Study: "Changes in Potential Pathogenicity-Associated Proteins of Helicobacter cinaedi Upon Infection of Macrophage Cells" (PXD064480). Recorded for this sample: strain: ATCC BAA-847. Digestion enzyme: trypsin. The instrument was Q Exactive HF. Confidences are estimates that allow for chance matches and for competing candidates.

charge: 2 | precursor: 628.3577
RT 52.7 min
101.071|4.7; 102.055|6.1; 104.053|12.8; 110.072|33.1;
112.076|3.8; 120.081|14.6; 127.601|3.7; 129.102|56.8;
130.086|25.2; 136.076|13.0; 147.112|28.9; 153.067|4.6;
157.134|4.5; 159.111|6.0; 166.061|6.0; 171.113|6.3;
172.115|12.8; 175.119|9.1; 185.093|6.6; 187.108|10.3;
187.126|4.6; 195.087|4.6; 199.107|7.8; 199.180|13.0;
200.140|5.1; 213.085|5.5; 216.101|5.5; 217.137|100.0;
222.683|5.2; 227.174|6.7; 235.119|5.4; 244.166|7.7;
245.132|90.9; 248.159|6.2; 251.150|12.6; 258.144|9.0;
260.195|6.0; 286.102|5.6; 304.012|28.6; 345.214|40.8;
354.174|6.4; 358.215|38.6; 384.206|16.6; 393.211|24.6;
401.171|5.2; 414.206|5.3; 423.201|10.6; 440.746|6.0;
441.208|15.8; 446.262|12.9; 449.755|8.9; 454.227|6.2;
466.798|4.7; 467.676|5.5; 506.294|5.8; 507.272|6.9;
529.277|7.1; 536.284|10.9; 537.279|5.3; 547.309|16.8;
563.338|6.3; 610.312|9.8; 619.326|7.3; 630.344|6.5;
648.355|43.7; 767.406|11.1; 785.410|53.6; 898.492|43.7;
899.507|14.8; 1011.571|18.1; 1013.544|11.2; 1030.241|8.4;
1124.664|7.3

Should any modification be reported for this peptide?
The answer is no.

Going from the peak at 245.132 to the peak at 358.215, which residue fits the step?
For a gap of 113.083, the match is leucine or isoleucine (L/I), with residue mass 113.084.

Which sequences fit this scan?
{"MLIIHTTTPTK": "99%"}

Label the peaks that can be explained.
104.05 imm. M; 110.07 imm. H; 129.10 y1-18; 130.09 y1-17; 147.11 y1; 171.11 internal TP-28; 199.11 internal TP; 199.18 internal LI-28; 217.14 a2; 227.17 internal LI; 245.13 b2; 248.16 y2; 251.15 internal IH; 345.21 y3; 358.22 b3; 384.21 y7-18^2+; 393.21 y7^2+; 440.75 y8-18^2+; 441.21 internal HTTT; 446.26 y4; 449.76 y8^2+; 506.29 y9^2+; 547.31 y5; 630.34 y6-18; 648.36 y6; 767.41 y7-18; 785.41 y7; 898.49 y8; 1011.57 y9; 1124.66 y10